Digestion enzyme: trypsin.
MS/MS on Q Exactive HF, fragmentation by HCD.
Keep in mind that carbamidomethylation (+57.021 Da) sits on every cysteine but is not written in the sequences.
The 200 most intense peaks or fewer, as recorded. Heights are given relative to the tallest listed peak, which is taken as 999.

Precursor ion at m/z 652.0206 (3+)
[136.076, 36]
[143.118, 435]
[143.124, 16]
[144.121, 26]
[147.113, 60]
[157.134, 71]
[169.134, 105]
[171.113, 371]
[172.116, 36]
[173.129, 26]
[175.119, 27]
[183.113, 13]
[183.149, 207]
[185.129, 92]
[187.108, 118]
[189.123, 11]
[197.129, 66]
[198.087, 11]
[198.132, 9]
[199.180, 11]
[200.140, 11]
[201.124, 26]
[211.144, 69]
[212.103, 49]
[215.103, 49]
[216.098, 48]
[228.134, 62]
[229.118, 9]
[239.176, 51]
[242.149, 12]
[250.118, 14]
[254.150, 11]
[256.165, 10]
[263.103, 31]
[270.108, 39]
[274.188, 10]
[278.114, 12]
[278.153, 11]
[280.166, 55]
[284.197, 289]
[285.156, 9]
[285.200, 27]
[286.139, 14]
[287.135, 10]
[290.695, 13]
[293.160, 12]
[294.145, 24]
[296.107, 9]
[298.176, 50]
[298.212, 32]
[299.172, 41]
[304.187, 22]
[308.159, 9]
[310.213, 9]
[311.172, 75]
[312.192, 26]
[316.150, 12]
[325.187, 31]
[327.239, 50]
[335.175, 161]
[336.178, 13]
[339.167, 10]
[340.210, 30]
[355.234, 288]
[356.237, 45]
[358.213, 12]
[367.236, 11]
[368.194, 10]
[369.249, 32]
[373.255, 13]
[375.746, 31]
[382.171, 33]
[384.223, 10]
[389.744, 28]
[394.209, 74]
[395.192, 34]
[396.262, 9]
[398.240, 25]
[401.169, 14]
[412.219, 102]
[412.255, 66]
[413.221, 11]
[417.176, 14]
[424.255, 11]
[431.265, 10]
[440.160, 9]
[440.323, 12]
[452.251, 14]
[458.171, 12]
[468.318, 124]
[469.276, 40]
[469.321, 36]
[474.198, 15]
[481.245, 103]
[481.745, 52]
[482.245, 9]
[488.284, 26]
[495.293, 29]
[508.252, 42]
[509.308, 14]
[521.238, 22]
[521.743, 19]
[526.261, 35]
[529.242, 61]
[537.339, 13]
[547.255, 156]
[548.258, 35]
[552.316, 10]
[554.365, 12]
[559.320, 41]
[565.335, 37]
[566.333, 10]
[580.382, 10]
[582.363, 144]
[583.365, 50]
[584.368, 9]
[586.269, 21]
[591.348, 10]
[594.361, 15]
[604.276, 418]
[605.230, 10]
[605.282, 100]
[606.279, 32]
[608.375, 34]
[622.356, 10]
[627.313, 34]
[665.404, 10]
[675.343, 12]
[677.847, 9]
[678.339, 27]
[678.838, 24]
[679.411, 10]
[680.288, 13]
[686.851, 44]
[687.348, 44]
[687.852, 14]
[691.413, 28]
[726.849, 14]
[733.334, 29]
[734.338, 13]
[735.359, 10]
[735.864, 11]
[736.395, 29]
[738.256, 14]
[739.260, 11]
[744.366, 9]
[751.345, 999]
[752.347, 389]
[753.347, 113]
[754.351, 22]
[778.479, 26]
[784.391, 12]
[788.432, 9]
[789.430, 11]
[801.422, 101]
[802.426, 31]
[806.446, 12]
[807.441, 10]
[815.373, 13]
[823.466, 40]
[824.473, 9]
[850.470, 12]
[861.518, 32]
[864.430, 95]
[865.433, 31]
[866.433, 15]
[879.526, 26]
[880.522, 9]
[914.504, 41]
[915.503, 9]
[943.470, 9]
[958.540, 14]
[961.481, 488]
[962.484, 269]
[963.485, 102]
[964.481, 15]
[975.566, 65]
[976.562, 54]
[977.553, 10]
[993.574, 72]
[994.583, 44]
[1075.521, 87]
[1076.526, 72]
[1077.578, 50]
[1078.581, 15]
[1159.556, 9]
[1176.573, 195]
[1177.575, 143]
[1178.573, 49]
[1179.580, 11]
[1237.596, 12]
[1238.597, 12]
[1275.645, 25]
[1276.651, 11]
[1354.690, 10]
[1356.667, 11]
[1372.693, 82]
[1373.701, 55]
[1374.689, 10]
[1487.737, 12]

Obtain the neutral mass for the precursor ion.
Neutral mass: 1953.040 Da; formula: (m/z − 1.00728) × 3.

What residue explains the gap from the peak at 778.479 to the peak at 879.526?
The match is threonine (T): gap 101.047, residue mass 101.048.

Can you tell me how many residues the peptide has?
Number of residues: 19.

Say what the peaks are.
147.11: y1+; 278.15: y2+; 335.18: y3+; 547.26: y5+; 604.28: y6+; 751.35: y7+; 864.43: y8+; 961.48: y9+; 481.25: y9++; 1075.52: y10+; 1176.57: y11+; 1275.65: y12+; 1372.69: y13+; 686.85: y13++; 171.11: b2+; 284.20: b3+; 355.23: b4+; 468.32: b5+; 582.36: b6+; 679.41: b7+; 778.48: b8+; 879.53: b9+; 993.57: b10+; 529.24: y5-H2O+; 586.27: y6-H2O+; 733.33: y7-H2O+; 943.47: y9-H2O+; 1159.56: y11-NH3+; 1354.69: y13-H2O+; 677.85: y13-H2O++; 678.34: y13-NH3++; 735.36: y14-NH3++; 565.34: b6-NH3+; 861.52: b9-H2O+; 975.57: b10-H2O+; 143.12: a2+; 327.24: a4+; 440.32: a5+; 554.37: a6+; 157.13: internal LA-CO; 169.13: internal PV-CO; 173.13: internal VT-CO; 183.11: internal VT-H2O; 183.15: internal PI-CO; 185.13: internal LA; 197.13: internal PV; 198.09: internal TN-H2O; 200.14: internal IN-CO; 201.12: internal VT; 211.14: internal PI; 212.10: internal NP; 216.10: internal TN; 228.13: internal IN; 270.11: internal GPD; 280.17: internal PVT-H2O; 298.18: internal PVT; 298.21: internal LAI; 299.17: internal AIN; 311.17: internal NPV; 325.19: internal INP; 358.21: internal PIF; 412.22: internal NPVT; 412.26: internal LAIN; 417.18: internal FGPD; 424.26: internal INPV; 622.36: internal PVTNPI; 627.31: internal PIFGPD; 144.12: a2+ isotope; 172.12: b2+ isotope; 198.13: internal PV isotope; 285.20: b3+ isotope; 336.18: y3+ isotope; 356.24: b4+ isotope; 413.22: internal NPVT isotope; 469.32: b5+ isotope; 481.75: y9++ isotope; 482.25: y9++ 2nd isotope; 548.26: y5+ isotope; 566.33: b6-NH3+ isotope; 583.37: b6+ isotope; 584.37: b6+ 2nd isotope; 605.28: y6+ isotope; 678.84: y13-NH3++ isotope; 687.35: y13++ isotope; 687.85: y13++ 2nd isotope; 734.34: y7-H2O+ isotope; 735.86: y14-NH3++ isotope; 752.35: y7+ isotope; 753.35: y7+ 2nd isotope; 754.35: y7+ 3rd isotope; 865.43: y8+ isotope; 866.43: y8+ 2nd isotope; 880.52: b9+ isotope; 962.48: y9+ isotope; 963.49: y9+ 2nd isotope; 964.48: y9+ 3rd isotope; 976.56: b10-H2O+ isotope; 994.58: b10+ isotope; 1076.53: y10+ isotope; 1177.58: y11+ isotope; 1178.57: y11+ 2nd isotope; 1179.58: y11+ 3rd isotope; 1276.65: y12+ isotope; 1373.70: y13+ isotope

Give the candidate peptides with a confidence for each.
1) AVLAINPVTNPIFGPDGMK, near certain

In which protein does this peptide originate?
Slr1944 protein (slr1944, P74506), residues 393 to 411.